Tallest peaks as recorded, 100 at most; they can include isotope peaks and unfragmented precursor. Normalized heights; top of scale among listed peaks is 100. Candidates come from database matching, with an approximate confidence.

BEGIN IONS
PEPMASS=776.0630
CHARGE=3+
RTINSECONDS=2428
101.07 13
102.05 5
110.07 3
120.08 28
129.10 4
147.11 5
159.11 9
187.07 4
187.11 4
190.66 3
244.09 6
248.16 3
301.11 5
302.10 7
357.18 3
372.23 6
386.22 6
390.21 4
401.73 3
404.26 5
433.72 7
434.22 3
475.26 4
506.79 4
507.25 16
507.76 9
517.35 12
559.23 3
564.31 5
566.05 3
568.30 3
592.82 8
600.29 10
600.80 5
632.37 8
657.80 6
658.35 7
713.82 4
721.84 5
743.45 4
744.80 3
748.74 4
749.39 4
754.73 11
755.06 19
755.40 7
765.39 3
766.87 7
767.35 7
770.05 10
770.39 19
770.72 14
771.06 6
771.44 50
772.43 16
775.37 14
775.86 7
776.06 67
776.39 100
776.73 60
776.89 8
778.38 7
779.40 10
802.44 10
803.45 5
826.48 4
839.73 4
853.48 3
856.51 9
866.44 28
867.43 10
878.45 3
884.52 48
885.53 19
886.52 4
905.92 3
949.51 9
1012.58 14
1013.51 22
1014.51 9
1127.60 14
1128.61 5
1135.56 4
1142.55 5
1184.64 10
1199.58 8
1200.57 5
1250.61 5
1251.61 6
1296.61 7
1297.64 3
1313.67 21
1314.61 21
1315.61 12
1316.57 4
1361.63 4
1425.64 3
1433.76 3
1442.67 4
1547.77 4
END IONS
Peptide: SVIRDSLLQDGEFSM[+15.9949]DLRTK (almost certain)
Modifications: oxidation on M15
Chemical formula: C98H164N28O35S
Monoisotopic mass: 2325.1635 Da
Error: +1.6 ppm
Share of listed intensity explained: 87%
Cleavages seen: 16 of 19
Measured neutral mass: 2325.167 Da
Order not shown by the fragments: S1-V2, I3-D5
Peak assignments:
* 101.07 = imm Q
* 102.05 = imm E
* 120.08 = imm F
* 129.10 = y1-H2O+
* 147.11 = y1+
* 159.11 = a2+
* 187.07 = int. GE
* 187.11 = b2+
* 244.09 = int. QD
* 248.16 = y2+
* 301.11 = int. QDG
* 302.10 = int. DGE
* 357.18 = int. LQD
* 386.22 = b7++
* 390.21 = y6++
* 401.73 = y7-CH4SO++
* 404.26 = y3+
* 433.72 = y7++
* 434.22 = y7++ M+1
* 475.26 = y8-CH4SO++
* 506.79 = b9++
* 507.25 = y8++
* 507.76 = y8++ M+1
* 517.35 = y4+
* 564.31 = b10++
* 568.30 = y10-CH4SO++
* 592.82 = b11++
* 600.29 = y10++
* 600.80 = y10++ M+1
* 632.37 = y5+
* 657.80 = y11++
* 658.35 = b6+
* 721.84 = y12++
* 743.45 = a7+
* 754.73 = precursor-CH4SO+++
* 755.06 = precursor-CH4SO+++ M+1
* 755.40 = precursor-CH4SO+++ M+2
* 765.39 = b14-H2O++
* 770.05 = precursor-H2O+++
* 770.39 = precursor-NH3+++
* 770.72 = precursor-NH3+++ M+1
* 771.06 = precursor-NH3+++ M+2
* 771.44 = b7+
* 776.06 = precursor+++
* 776.39 = precursor+++ M+1
* 776.73 = precursor+++ M+2
* 778.38 = y13++
* 779.40 = y6+
* 802.44 = y7-CH4SO+
* 803.45 = y7-CH4SO+ M+1
* 866.44 = y7+
* 867.43 = y7+ M+1
* 878.45 = y15++
* 884.52 = b8+
* 885.53 = b8+ M+1
* 949.51 = y8-CH4SO+
* 1012.58 = b9+
* 1013.51 = y8+
* 1014.51 = y8+ M+1
* 1127.60 = b10+
* 1128.61 = b10+ M+1
* 1142.55 = y9+
* 1184.64 = b11+
* 1199.58 = y10+
* 1250.61 = y11-CH4SO+
* 1251.61 = y11-CH4SO+ M+1
* 1296.61 = y11-H2O+
* 1313.67 = b12+
* 1314.61 = y11+
* 1315.61 = y11+ M+1
* 1425.64 = y12-NH3+
* 1442.67 = y12+
* 1547.77 = b14+

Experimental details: Taxonomy: Homo sapiens. Fragmentation mode: HCD.